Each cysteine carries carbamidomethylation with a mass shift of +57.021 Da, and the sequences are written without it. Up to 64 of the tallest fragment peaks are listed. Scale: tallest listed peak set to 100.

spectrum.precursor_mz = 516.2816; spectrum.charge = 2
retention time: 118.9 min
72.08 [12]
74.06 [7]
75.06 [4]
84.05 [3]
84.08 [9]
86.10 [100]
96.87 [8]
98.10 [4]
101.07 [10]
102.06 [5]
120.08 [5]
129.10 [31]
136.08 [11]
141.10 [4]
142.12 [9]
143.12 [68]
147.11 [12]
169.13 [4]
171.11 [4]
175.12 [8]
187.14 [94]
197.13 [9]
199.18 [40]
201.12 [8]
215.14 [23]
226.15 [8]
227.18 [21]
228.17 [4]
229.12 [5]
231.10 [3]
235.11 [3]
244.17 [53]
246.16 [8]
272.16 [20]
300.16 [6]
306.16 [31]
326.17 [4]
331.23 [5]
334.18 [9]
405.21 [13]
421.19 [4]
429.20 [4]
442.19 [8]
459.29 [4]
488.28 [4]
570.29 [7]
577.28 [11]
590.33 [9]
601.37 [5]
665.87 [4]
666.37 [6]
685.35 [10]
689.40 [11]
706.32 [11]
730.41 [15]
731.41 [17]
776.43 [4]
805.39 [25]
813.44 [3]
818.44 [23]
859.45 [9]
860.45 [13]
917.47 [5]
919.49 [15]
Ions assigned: y1 at 175.12, y2 at 306.16, y3 at 421.19, y5 at 577.28, y6 at 706.32, y7 at 805.39, b2 at 227.18, a2 at 199.18, immonium V at 72.08, immonium E-H2O at 84.05, immonium L/I at 86.10, immonium E at 102.06
Best match: LIVEGVN[Deamidated]MR
Match confidence: high, 99%
Next best: n/a
Neutral mass: 1030.549 Da | Residues whose order the peaks leave open: G5-V6

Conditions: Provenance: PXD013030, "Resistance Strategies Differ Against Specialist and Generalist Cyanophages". Sample details: organism: Synechococcus; treatment: cyanophage infection. Digestion protease: trypsin. The instrument was Q Exactive, and the fragmentation method was HCD.